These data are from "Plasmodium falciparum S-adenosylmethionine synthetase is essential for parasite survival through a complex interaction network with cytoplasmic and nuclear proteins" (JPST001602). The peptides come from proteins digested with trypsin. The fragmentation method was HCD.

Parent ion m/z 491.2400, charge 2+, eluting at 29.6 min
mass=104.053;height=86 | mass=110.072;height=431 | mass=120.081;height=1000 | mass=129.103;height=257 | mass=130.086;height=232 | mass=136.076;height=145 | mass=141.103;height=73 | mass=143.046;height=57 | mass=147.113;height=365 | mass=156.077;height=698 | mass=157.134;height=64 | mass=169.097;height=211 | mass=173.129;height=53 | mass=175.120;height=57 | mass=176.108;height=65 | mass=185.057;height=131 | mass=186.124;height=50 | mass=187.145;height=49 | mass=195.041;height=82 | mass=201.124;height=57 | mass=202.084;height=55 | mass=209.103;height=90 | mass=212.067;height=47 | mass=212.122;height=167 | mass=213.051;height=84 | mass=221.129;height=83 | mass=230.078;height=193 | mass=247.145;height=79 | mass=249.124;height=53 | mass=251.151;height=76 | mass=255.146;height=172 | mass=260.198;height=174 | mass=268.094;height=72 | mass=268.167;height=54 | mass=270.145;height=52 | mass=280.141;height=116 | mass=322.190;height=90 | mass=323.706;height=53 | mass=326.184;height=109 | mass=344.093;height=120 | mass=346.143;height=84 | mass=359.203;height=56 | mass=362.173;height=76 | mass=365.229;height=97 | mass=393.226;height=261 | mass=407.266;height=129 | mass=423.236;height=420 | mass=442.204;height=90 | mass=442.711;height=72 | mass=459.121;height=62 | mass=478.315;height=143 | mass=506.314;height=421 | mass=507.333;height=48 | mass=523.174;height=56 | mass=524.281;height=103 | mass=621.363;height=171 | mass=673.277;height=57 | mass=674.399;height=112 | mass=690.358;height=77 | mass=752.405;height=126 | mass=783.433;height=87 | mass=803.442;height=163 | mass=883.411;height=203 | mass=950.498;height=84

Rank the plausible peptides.
DNMDVFLK - 98%

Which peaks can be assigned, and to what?
| m/z | ion |
|---|---|
| 120.081 | imm(F) |
| 147.113 | y1 |
| 129.103 | y1-H2O |
| 130.086 | y1-NH3 |
| 230.078 | b2 |
| 260.198 | y2 |
| 621.363 | y5 |
| 407.266 | y3 |
| 752.405 | y6 |
| 344.093 | b3-NH3 |
| 104.053 | imm(M) |
| 213.051 | b2-NH3 |
| 346.143 | MDV internal |
| 362.173 | DVF internal |
| 459.121 | b4-NH3 |
| 202.084 | a2 |
| 212.067 | b2-H2O |

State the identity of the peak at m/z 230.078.
That peak, m/z 230.078, is b2: the first 2 residues (DN), charge 1+.

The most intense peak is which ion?
It is imm(F) at m/z 120.081: the immonium ion of phenylalanine.